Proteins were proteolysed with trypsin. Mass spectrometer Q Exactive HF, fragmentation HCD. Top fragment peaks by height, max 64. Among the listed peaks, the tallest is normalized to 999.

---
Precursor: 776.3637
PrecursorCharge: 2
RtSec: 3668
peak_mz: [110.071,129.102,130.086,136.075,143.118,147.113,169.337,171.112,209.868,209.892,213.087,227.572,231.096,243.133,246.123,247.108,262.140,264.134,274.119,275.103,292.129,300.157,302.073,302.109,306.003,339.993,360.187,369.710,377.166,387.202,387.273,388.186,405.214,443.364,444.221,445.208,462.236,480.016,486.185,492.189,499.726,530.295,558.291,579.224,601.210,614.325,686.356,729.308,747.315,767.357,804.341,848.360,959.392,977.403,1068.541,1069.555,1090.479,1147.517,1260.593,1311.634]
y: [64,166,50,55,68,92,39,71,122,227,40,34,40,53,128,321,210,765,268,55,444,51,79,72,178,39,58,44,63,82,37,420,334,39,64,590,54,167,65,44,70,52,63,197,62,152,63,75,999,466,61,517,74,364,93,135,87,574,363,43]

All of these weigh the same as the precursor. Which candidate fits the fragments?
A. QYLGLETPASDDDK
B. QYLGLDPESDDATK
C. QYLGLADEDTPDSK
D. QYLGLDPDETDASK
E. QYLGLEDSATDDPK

QYLGLETPASDDDK, choice A.

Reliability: 99%
Marked peaks: 129.102 y1-18, 130.086 y1-17, 136.075 Imm-Y, 143.118 int LG-28, 147.113 y1, 171.112 int LG, 213.087 int ET-18, 231.096 int ET, 243.133 int LE, 262.140 y2, 264.134 a2, 274.119 b2-18, 275.103 b2-17, 292.129 b2, 300.157 int GLE, 377.166 y3, 387.202 b3-18, 388.186 b3-17, 405.214 b3, 444.221 b4-18, 445.208 b4-17, 462.236 b4, 486.185 int PASDD, 492.189 y4, 558.291 b5-17, 579.224 y5, 601.210 int PASDDD, 686.356 b6-18, 729.308 y7-18, 747.315 y7, 767.357 parent-18(2+), 848.360 y8, 959.392 y9-18, 977.403 y9, 1090.479 y10, 1147.517 y11, 1260.593 y12